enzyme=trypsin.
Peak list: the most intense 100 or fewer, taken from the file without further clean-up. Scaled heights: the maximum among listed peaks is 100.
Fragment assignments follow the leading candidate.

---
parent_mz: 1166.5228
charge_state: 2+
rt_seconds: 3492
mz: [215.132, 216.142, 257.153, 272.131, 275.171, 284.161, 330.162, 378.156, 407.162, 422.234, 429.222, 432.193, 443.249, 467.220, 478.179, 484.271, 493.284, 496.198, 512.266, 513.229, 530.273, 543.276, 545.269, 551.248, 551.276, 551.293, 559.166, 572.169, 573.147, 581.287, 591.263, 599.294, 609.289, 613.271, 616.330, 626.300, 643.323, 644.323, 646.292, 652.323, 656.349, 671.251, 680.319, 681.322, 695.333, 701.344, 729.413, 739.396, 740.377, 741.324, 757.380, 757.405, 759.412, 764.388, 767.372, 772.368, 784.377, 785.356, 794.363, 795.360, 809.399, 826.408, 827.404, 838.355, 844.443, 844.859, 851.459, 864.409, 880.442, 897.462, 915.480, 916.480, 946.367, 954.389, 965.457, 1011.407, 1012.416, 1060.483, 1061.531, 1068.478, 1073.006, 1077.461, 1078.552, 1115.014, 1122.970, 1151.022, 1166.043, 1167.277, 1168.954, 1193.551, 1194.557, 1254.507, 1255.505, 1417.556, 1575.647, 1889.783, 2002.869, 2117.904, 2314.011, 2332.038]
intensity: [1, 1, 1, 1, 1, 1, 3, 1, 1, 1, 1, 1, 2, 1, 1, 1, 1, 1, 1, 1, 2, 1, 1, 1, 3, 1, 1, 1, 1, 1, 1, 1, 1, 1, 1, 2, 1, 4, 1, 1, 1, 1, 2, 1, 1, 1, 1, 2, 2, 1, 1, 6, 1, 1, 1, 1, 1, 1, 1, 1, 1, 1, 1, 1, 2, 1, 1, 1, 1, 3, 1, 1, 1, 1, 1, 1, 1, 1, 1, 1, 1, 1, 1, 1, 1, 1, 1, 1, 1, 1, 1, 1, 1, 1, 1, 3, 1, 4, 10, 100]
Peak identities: 757.405 b7, 644.323 b6, 2117.904 y18, 897.462 b9-H2O, 330.162 b3, 551.276 y4, 1889.783 y16, 739.396 b7-H2O, 844.443 b8, 626.300 b6-H2O, 740.377 b7-NH3, 530.273 b5, 680.319 y5, 443.249 b4, 729.413 a7, 826.408 b8-H2O, 1417.556 y11, 2002.869 y17, 1011.407 y8, 1012.416 y8 isotope, 681.322 y5 isotope, 1078.552 b10, 915.480 b9, 275.171 y2, 1254.507 y10, 827.404 b8-H2O isotope, 422.234 y3, 916.480 b9 isotope, 1255.505 y10 isotope, 1575.647 y13, 1193.551 b11, 616.330 a6, 844.859 y14++, 954.389 y7, 794.363 y6, 1194.557 b11 isotope, 795.360 y6 isotope, 512.266 b5-H2O
First choice: TLDLSNLSAYDQGC[+57.0215]NEEFQK, 0.99
Precursor mass error: -0.6 ppm; Explained intensity: 30%; Bonds covered: 17 of 19; Neutral mass: 2331.031 Da; Order not shown by the fragments: T1-L2, Q19-K20